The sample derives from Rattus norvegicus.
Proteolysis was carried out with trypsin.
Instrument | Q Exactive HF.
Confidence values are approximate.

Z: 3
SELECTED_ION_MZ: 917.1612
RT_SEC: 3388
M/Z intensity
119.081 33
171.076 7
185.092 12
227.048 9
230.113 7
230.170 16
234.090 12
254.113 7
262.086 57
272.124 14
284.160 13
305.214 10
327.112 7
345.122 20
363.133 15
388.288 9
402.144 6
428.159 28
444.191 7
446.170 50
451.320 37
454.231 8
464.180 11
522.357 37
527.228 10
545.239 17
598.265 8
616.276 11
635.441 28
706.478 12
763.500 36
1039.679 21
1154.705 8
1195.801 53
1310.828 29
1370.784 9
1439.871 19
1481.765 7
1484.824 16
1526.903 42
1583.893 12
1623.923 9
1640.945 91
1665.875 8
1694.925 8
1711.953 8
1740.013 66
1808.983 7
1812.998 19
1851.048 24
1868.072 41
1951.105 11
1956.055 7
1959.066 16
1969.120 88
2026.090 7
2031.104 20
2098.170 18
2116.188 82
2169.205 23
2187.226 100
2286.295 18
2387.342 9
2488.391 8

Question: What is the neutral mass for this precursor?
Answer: From (m/z − 1.00728) × 3 we get 2748.462 Da.

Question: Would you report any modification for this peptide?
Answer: Yes, record carbamidomethylation on C2, a TMTpro tag on K15 and a TMTpro tag on K20.

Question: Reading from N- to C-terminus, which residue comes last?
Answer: It is lysine (K).

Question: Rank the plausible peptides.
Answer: TC(+57.02)TTVAFTQVNSEDK(+304.21)GALAK(+304.21)
Estimated probability: 0.99

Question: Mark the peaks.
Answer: 230.11 (int. TQ), 234.09 (a2), 262.09 (b2), 305.21 (cleaved tag), 345.12 (b3-18), 363.13 (b3), 446.17 (b4-18), 451.32 (y1), 464.18 (b4), 522.36 (y2), 545.24 (b5-18), 616.28 (b6-18), 635.44 (y3), 706.48 (y4), 763.50 (y5), 1195.80 (y6), 1310.83 (y7), 1439.87 (y8), 1526.90 (y9), 1623.92 (y10-17), 1640.95 (y10), 1740.01 (y11), 1851.05 (y12-17), 1868.07 (y12), 1951.11 (y13-18), 1969.12 (y13), 2098.17 (y14-18), 2116.19 (y14), 2169.21 (y15-18), 2187.23 (y15), 2286.30 (y16), 2387.34 (y17), 2488.39 (y18)

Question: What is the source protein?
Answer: Large ribosomal subunit protein eL8 (Rpl7a, P62425), residues 198 to 217; number of other genes with the same peptide: 13.

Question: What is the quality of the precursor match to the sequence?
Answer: By calculation the m/z is 917.1611, which means an error of +0.2 ppm.

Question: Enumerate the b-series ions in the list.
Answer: b2, b3 and b4.